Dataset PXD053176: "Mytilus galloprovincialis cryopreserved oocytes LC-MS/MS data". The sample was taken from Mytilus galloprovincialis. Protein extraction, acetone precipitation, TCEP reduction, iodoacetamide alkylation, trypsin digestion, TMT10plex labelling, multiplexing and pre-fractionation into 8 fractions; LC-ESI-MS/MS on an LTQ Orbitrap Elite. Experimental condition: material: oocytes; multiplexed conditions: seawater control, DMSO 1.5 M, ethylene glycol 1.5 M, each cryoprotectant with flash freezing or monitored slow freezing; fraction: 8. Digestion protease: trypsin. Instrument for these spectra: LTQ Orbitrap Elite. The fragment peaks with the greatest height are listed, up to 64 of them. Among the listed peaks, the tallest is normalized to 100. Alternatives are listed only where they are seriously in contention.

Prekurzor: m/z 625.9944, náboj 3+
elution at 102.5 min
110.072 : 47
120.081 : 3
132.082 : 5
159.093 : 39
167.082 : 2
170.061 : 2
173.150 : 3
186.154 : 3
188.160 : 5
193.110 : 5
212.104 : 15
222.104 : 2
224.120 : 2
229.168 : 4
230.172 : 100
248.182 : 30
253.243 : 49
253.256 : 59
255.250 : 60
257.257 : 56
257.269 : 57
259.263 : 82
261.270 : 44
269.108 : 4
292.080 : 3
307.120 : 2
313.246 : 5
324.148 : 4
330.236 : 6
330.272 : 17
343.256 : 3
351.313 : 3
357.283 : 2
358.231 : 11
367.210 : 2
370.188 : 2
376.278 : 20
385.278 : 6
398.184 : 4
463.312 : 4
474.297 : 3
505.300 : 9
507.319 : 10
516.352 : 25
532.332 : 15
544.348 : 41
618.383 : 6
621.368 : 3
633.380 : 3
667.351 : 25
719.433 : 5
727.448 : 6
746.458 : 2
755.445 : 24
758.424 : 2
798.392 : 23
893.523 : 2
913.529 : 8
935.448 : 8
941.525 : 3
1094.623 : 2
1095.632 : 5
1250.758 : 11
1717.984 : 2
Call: K[+229.1629]WPNWHMC[+57.0215]MK[+229.1629]
Match confidence: 0.95
Chemical formula: C80[13C]8H132N20[15N]2O17S3
Matched intensity: 39%
Bond coverage: 7 of 9
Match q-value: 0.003
Species: Mytilus galloprovincialis
Order not fixed by the main ion series: K1-W2, P3-N4
Peak identities:
110.072 : 47 [immonium H]
120.081 : 3 [?]
132.082 : 5 [?]
159.093 : 39 [immonium W]
167.082 : 2 [?]
170.061 : 2 [?]
173.150 : 3 [?]
186.154 : 3 [?]
188.160 : 5 [?]
193.110 : 5 [?]
212.104 : 15 [?]
222.104 : 2 [?]
224.120 : 2 [?]
229.168 : 4 [?]
230.172 : 100 [tag ion]
248.182 : 30 [?]
253.243 : 49 [?]
253.256 : 59 [?]
255.250 : 60 [?]
257.257 : 56 [?]
257.269 : 57 [?]
259.263 : 82 [?]
261.270 : 44 [?]
269.108 : 4 [?]
292.080 : 3 [?]
307.120 : 2 [?]
313.246 : 5 [?]
324.148 : 4 [?]
330.236 : 6 [?]
330.272 : 17 [a1+]
343.256 : 3 [?]
351.313 : 3 [?]
357.283 : 2 [?]
358.231 : 11 [?]
367.210 : 2 [?]
370.188 : 2 [?]
376.278 : 20 [y1+]
385.278 : 6 [?]
398.184 : 4 [WPN internal]
463.312 : 4 [?]
474.297 : 3 [?]
505.300 : 9 [?]
507.319 : 10 [y2+]
516.352 : 25 [a2+]
532.332 : 15 [?]
544.348 : 41 [b2+]
618.383 : 6 [?]
621.368 : 3 [?]
633.380 : 3 [?]
667.351 : 25 [y3+]
719.433 : 5 [?]
727.448 : 6 [a4+]
746.458 : 2 [?]
755.445 : 24 [b4+]
758.424 : 2 [?]
798.392 : 23 [y4+]
893.523 : 2 [?]
913.529 : 8 [a5+]
935.448 : 8 [y5+]
941.525 : 3 [b5+]
1094.623 : 2 [?]
1095.632 : 5 [?]
1250.758 : 11 [?]
1717.984 : 2 [?]